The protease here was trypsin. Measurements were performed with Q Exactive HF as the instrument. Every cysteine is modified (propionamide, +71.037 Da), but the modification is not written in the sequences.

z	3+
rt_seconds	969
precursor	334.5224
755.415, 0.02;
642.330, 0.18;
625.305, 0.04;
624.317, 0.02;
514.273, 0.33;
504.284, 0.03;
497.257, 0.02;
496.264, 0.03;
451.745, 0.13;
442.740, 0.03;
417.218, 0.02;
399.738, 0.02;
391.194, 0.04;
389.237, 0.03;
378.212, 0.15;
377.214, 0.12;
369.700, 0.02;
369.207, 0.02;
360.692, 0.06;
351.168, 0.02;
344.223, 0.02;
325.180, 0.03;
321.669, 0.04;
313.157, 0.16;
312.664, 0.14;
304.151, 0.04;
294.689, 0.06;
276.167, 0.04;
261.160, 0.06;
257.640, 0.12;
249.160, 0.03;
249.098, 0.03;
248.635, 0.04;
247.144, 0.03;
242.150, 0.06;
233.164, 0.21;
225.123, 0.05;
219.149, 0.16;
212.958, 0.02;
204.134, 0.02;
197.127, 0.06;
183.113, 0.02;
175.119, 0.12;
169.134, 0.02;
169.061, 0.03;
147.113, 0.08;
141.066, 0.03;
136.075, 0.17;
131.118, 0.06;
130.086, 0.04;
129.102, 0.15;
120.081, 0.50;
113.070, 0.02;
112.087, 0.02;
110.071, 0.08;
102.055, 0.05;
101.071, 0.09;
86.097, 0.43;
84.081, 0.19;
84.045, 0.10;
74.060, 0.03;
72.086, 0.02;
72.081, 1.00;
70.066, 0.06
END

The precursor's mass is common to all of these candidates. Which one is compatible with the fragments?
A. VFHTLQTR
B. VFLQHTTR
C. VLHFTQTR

B, peptide VFLQHTTR. Matched ions (b and y): 6 for A, 11 for B and 3 for C.

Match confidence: 99%
Interpreted peaks:
m/z 72.081: imm(V)
m/z 74.060: imm(T)
m/z 84.045: imm(Q-NH3)
m/z 86.097: imm(L/I)
m/z 101.071: imm(Q)
m/z 110.071: imm(H)
m/z 112.087: imm(R-NH3)
m/z 120.081: imm(F)
m/z 175.119: y1
m/z 219.149: a2
m/z 233.164: FL-CO internal
m/z 242.150: LQ internal
m/z 247.144: b2
m/z 248.635: y4-H2O²⁺
m/z 257.640: y4²⁺
m/z 261.160: FL internal
m/z 276.167: y2
m/z 312.664: y5-H2O²⁺
m/z 313.157: y5-NH3²⁺
m/z 321.669: y5²⁺
m/z 369.207: y6-H2O²⁺
m/z 369.700: y6-NH3²⁺
m/z 377.214: y3
m/z 378.212: y6²⁺
m/z 442.740: y7-H2O²⁺
m/z 451.745: y7²⁺
m/z 496.264: y4-H2O
m/z 514.273: y4
m/z 624.317: y5-H2O
m/z 625.305: y5-NH3
m/z 642.330: y5
m/z 755.415: y6